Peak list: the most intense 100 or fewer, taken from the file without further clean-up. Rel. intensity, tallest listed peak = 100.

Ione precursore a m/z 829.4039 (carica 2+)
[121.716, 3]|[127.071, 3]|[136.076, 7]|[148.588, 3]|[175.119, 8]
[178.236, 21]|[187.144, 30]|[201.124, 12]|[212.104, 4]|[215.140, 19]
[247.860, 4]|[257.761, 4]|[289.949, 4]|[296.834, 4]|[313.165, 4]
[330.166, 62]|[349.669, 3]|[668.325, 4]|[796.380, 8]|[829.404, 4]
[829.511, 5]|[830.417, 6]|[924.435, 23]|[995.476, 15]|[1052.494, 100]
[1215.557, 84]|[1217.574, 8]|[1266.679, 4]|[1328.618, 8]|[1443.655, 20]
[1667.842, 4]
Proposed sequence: TLDIYGAQQMAQYR
Probability: 99%
Chemical formula: C72H112N20O23S; Calculated monoisotopic mass: 1656.7930 Da; Precursor error: +0.2 ppm; Explained intensity: 80%; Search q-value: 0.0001; Measured neutral mass: 1656.793 Da; Order not fixed by the main ion series: T1-L2, M10-Y13
Peak assignments: 175.119 (y1); 668.325 (y5); 796.380 (y6); 924.435 (y7); 995.476 (y8); 1052.494 (y9); 1215.557 (y10); 1328.618 (y11); 1443.655 (y12); 215.140 (b2); 330.166 (b3); 187.144 (a2); 829.404 (precursor^2+); 136.076 (Y immonium)

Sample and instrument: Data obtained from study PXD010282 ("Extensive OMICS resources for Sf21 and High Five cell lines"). Species listed for the study: Spodoptera frugiperda and Trichoplusia ni. Conditions of this sample: strain: High Five; material: cells; extract: tryptic peptides, high pH reversed-phase prefractionated; method: MaxQuant Andromeda peak list, HCD FTMS. The protease here was trypsin. The software merged each recognised isotope cluster into one peak at charge 1.